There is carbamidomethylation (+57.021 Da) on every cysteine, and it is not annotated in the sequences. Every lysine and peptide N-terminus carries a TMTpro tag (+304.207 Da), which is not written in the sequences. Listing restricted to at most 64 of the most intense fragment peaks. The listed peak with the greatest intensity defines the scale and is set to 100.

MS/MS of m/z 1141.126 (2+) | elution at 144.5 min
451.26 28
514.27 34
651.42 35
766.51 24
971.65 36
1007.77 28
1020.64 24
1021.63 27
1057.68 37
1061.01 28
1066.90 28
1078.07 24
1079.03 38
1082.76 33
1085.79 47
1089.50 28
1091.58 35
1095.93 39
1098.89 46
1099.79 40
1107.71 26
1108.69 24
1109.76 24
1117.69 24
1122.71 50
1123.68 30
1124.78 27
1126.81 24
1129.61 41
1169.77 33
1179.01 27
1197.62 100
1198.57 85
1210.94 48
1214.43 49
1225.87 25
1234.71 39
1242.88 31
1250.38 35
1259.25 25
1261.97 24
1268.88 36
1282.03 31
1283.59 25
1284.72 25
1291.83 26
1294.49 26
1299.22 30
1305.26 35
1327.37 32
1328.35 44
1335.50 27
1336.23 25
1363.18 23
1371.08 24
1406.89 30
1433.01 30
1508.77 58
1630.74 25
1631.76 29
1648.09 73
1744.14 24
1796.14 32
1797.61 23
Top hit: SGLLSSFSLSMTDLSK
Probability: 90%
Monoisotopic mass: 2280.2532 Da
Share of listed intensity explained: 13%
Protein: Kinesin-like protein KIF16B (KIF16B, Q96L93)
Protein positions: 566-581
Organism: Homo sapiens
Residues whose order the peaks leave open: S1-S6, F7-L9, M11-T12
Ions assigned:
- y1 +K, 451.26
- y3 +LS, 651.42
- y4 +D, 766.51
- y7 +SMT, 1085.79
- y10 +FSL, 1433.01
- b10, 1283.59
- b13 +MTD, 1630.74
- b14 +L, 1744.14
- b10 M+1, 1284.72
- b13 M+1, 1631.76

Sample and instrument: The sample was taken from Homo sapiens. Peptides were produced with trypsin as the protease. The instrument was Orbitrap Fusion, and the fragmentation method was CID. Low-resolution MS/MS; allow 0.5 m/z on fragment masses.